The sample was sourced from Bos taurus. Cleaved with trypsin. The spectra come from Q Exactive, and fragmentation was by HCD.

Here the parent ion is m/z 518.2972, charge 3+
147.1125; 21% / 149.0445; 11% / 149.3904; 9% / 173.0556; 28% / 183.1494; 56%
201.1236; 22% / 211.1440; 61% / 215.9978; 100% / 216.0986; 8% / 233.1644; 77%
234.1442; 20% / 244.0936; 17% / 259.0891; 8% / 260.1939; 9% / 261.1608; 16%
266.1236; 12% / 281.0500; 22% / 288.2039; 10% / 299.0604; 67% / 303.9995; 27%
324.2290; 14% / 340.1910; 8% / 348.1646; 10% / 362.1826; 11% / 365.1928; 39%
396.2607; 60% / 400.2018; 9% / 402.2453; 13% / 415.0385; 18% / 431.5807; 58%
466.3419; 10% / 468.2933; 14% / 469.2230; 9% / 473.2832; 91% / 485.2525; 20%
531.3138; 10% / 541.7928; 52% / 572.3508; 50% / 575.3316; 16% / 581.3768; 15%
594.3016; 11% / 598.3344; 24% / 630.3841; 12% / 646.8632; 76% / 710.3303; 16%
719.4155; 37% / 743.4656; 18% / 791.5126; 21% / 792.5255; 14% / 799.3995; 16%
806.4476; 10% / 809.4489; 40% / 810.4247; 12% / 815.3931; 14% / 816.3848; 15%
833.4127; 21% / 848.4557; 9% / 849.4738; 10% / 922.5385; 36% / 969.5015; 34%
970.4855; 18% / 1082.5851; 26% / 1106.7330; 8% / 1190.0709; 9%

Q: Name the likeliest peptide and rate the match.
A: IFPLLGLHEEGLSK, probability 99%

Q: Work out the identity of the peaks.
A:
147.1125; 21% [y1] / 149.0445; 11% [?] / 149.3904; 9% [?] / 173.0556; 28% [?] / 183.1494; 56% [?]
201.1236; 22% [?] / 211.1440; 61% [?] / 215.9978; 100% [?] / 216.0986; 8% [?] / 233.1644; 77% [a2]
234.1442; 20% [y2] / 244.0936; 17% [?] / 259.0891; 8% [?] / 260.1939; 9% [?] / 261.1608; 16% [b2]
266.1236; 12% [?] / 281.0500; 22% [?] / 288.2039; 10% [?] / 299.0604; 67% [?] / 303.9995; 27% [?]
324.2290; 14% [internal-PLL] / 340.1910; 8% [?] / 348.1646; 10% [?] / 362.1826; 11% [?] / 365.1928; 39% [?]
396.2607; 60% [?] / 400.2018; 9% [y7 2+] / 402.2453; 13% [?] / 415.0385; 18% [?] / 431.5807; 58% [y12 3+]
466.3419; 10% [?] / 468.2933; 14% [?] / 469.2230; 9% [?] / 473.2832; 91% [?] / 485.2525; 20% [y9 2+]
531.3138; 10% [?] / 541.7928; 52% [y10 2+] / 572.3508; 50% [?] / 575.3316; 16% [?] / 581.3768; 15% [?]
594.3016; 11% [?] / 598.3344; 24% [y11 2+] / 630.3841; 12% [?] / 646.8632; 76% [y12 2+] / 710.3303; 16% [?]
719.4155; 37% [?] / 743.4656; 18% [?] / 791.5126; 21% [?] / 792.5255; 14% [?] / 799.3995; 16% [y7]
806.4476; 10% [?] / 809.4489; 40% [?] / 810.4247; 12% [?] / 815.3931; 14% [?] / 816.3848; 15% [?]
833.4127; 21% [?] / 848.4557; 9% [?] / 849.4738; 10% [?] / 922.5385; 36% [?] / 969.5015; 34% [y9]
970.4855; 18% [?] / 1082.5851; 26% [y10] / 1106.7330; 8% [?] / 1190.0709; 9% [?]
Likely co-fragmented peptide: QHVPLEEFVANLR/3 at m/z 517.95, with b2 266.1236, y2 288.2039, b3 365.1928, y3 402.2453, y4 473.2832, y5 572.3508, b5 575.3316, y6 719.4155, b7 833.4127, y7 848.4557